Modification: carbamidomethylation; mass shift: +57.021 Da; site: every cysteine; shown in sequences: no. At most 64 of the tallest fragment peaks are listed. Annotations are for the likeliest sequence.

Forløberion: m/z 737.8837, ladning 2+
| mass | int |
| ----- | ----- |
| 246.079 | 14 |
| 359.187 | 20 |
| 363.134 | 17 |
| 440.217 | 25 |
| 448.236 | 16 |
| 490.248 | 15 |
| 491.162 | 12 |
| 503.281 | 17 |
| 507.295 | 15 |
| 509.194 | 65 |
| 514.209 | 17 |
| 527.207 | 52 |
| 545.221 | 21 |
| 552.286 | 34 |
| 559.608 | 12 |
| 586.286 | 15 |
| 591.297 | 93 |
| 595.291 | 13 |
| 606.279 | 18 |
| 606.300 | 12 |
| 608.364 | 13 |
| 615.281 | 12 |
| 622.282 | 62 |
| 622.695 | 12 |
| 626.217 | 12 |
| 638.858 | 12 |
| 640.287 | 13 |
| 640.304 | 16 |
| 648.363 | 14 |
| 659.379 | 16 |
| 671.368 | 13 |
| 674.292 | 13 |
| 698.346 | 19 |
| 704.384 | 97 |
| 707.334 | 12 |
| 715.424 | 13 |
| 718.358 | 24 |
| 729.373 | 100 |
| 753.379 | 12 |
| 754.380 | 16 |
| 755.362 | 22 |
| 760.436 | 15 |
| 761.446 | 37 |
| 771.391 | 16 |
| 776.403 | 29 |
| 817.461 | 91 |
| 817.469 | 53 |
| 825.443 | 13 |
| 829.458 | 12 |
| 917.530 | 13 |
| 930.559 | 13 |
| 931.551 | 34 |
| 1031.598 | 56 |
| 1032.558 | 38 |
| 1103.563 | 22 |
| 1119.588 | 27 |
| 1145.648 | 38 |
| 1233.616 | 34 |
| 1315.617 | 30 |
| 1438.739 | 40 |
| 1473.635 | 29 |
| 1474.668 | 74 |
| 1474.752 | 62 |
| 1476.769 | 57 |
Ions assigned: 490.248 y4 | 591.297 y5 | 704.384 y6 | 817.469 y7 | 930.559 y8 | 1031.598 y9 | 1145.648 y10 | 545.221 b5 | 771.391 b7 | 507.295 y9-H2O++ | 527.207 b5-H2O | 640.287 b6-H2O | 753.379 b7-H2O | 729.373 precursor-NH3++
Top hit: EAENTLLLTDEVK 0.99
PTMs: none
Chemical formula: C63H107N15O25
Theoretical neutral mass: 1473.7563 Da
Precursor error: -2.3 ppm
Share of listed intensity explained: 32%
Bond coverage: 7 of 12
Protein's organism: Caulobacter vibrioides
Precursor neutral mass: 1473.753 Da
Order not fixed by the main ion series: E1-E3, D10-K13

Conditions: Species: Caulobacter vibrioides NA1000. Caulobacter vibrioides strains with mutated or truncated PcoB (outer membrane copper transporter) and PcoA were compared by proteomics of periplasmic/outer membrane fractions. The study asks how the PcoB N-terminal domain affects PcoA and PcoB abundance and stability. Periplasmic/OM extraction with Zwittergent, FASP digestion with trypsin or trypsin/Glu-C, nanoElute C18 column, timsTOF Pro PASEF, Mascot search. Recorded for this sample: strain: NA1000; medium: PYE. The sample was digested using trypsin. Instrument = timsTOF Pro.